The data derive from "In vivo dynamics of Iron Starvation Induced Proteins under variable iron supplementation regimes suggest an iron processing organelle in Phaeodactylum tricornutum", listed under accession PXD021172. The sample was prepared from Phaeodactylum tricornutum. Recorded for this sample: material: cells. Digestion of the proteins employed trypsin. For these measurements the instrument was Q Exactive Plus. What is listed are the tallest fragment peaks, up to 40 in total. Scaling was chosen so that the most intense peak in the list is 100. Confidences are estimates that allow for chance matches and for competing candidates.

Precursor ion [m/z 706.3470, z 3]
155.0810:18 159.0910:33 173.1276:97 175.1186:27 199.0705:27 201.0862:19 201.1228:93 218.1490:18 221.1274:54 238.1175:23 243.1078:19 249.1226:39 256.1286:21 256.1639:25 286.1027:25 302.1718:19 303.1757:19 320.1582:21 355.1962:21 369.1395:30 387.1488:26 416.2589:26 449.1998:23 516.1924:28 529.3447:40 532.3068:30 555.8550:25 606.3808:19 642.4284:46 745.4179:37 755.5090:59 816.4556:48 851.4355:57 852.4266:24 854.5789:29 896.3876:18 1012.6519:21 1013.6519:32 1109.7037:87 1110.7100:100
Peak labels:
m/z 218.15: y2 +AK
m/z 532.31: y6
m/z 745.42: y9 +GGV
m/z 816.46: y10 +A
m/z 201.12: y2-17
m/z 199.07: b2-18
m/z 286.10: b3-18
m/z 387.15: b4-18
m/z 516.19: b5-18
Assignment: [+42.0106]-SSSTEFLVNFM[+15.9949]AGGVSGAVAK
Match confidence: 60%